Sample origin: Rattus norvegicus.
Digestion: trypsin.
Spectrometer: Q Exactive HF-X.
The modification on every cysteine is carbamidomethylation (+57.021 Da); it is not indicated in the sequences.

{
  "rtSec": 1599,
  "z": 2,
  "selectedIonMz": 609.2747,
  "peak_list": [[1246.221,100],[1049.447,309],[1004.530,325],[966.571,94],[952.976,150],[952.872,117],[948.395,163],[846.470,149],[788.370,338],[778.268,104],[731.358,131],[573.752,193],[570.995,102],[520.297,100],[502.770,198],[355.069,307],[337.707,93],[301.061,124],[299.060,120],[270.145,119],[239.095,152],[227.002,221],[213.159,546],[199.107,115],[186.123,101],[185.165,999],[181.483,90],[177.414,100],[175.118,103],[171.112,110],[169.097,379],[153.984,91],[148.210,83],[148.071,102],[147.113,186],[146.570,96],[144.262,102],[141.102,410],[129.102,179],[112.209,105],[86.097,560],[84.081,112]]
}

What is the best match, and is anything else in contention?
  APTCGPCEVAR (very strong)

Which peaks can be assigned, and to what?
175.12 y1 | 788.37 y7 | 948.40 y8 | 1049.45 y9 | 573.75 y10^2+ | 169.10 b2 | 270.15 b3 | 141.10 a2

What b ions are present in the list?
b2 and b3.

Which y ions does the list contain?
y1, y7, y8, y9 and y10.

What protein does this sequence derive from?
von Willebrand factor (Vwf, F1M957), residues 2301 to 2311.